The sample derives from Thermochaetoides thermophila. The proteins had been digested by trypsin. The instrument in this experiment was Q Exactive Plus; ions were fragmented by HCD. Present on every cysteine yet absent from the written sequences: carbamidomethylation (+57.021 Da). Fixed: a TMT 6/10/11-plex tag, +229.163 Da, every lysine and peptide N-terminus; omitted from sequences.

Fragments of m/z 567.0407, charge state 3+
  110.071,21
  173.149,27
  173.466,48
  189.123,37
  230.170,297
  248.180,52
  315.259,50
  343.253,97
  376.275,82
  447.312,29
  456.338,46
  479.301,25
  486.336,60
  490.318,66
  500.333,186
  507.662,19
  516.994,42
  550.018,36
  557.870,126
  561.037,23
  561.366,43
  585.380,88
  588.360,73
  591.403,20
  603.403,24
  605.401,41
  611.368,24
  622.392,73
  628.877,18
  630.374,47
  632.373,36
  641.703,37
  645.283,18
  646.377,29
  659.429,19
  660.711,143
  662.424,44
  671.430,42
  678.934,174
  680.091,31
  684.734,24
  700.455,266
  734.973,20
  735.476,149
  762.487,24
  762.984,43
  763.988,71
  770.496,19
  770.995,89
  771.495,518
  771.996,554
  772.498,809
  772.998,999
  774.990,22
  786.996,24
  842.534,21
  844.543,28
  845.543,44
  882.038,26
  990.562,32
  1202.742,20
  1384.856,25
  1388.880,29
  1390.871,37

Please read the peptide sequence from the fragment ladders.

The precursor has m/z 567.0407 and charge 3+, which gives a neutral mass of 1698.100 Da.

Reading from the C-terminal end, the y series starts at water plus a proton (19.018):
y1 376.275: +357.257 = K(+229.16)
y2 490.318: +114.043 = N
y3 603.403: +113.085 = L/I
y4 700.455: +97.052 = P
The gap from the last y ion to the whole peptide (MH+) is 998.65, which corresponds to a gap of unknown composition

The b ions, taken from the N-terminus, build up from a proton (1.007):
b1 343.253: +342.246 = L/I with the terminal +229.16
b2 456.338: +113.085 = L/I
b3 585.380: +129.042 = E

Joining the ladders at b 585.380 and y 700.455: 414.28 = a gap, perhaps G + K(+229.16)

From these steps alone: LLE[gap 414.28]PLNK. Any L could be I.

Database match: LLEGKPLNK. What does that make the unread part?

Gap 414.28 -> GK(+229.16) (414.279)
The peptide's calculated mass is 1698.101 Da.

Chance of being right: 99%
Identified fragments:
  230.170 intact tag
  315.259 a1
  343.253 b1
  376.275 y1
  456.338 b2
  490.318 y2
  500.333 b5(2+)
  557.870 y6(2+)
  561.037 precursor-18(3+)
  561.366 precursor-17(3+)
  585.380 b3
  603.403 y3
  605.401 b7(2+)
  622.392 y7(2+)
  662.424 b8(2+)
  678.934 y8(2+)
  700.455 y4